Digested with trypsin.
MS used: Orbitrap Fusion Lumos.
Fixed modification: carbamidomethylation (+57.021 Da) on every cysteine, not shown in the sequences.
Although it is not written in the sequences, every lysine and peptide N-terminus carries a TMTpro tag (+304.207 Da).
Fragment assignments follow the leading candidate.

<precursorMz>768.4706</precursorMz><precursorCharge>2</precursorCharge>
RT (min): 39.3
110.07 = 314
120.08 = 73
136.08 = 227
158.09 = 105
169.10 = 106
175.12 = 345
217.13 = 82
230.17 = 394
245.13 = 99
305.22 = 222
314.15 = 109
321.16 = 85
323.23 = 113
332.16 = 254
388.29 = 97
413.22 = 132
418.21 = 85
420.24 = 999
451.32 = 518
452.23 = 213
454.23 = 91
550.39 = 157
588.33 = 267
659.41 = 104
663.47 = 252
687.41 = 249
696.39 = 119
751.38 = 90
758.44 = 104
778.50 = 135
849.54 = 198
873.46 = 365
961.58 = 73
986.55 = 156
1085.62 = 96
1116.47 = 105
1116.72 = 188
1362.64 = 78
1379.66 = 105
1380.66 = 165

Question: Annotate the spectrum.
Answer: 451.32 [y1], 550.39 [y2], 663.47 [y3], 778.50 [y4], 849.54 [y5], 420.24 [b1], 588.33 [b3], 687.41 [b4], 758.44 [b5], 873.46 [b6], 986.55 [b7], 1085.62 [b8], 659.41 [a4], 169.10 [int(PA)], 454.23 [int(PAVAD)], 305.22 [whole tag]

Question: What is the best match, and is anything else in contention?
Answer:
  DPAVADLVK, 0.99

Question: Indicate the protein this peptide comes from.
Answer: Protein CREG2 (Creg2, Q8BGC9), residues 177 to 185.

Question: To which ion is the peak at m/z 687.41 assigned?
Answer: The ion observed at m/z 687.41 is b4. It represents the first 4 residues (DPAV), charge 1+.